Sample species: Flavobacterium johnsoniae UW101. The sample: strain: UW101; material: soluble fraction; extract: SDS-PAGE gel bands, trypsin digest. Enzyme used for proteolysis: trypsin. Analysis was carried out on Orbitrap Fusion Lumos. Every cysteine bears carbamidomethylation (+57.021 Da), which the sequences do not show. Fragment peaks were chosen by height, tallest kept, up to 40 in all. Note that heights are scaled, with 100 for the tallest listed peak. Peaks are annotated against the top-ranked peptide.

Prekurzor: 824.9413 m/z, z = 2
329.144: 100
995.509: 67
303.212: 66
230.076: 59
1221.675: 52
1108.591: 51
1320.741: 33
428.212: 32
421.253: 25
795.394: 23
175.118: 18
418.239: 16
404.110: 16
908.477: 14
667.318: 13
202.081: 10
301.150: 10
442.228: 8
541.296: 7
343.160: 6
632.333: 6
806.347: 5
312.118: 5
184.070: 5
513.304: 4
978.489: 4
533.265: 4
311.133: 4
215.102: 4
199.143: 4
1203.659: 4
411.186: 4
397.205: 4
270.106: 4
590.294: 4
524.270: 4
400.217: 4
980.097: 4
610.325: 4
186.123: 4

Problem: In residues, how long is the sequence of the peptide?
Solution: Residues: 14.

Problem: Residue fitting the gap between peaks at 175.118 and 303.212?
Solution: The residue mass of lysine (K) is 128.095, which matches the gap of 128.094.

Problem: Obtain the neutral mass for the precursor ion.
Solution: That works out to 1647.868 Da: (m/z − 1.00728) × 2.

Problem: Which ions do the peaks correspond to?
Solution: [(175.118, "y1 +R"), (303.212, "y2 +K"), (418.239, "y3 +D"), (533.265, "y4 +D"), (632.333, "y5 +V"), (795.394, "y6 +Y"), (908.477, "y7 +L"), (995.509, "y8 +S"), (1108.591, "y9 +I"), (1221.675, "y10 +L"), (1320.741, "y11 +V"), (230.076, "b2 +ND"), (329.144, "b3 +V"), (428.212, "b4 +V"), (541.296, "b5 +L"), (978.489, "y8-NH3"), (1203.659, "y10-H2O"), (311.133, "b3-H2O"), (312.118, "b3-NH3"), (411.186, "b4-NH3"), (524.270, "b5-NH3"), (202.081, "a2"), (301.150, "a3"), (400.217, "a4"), (513.304, "a5"), (199.143, "VV internal"), (215.102, "DV internal")]

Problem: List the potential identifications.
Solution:
* NDVVLISLYVDDKR | very high

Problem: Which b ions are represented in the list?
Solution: b2, b3, b4 and b5.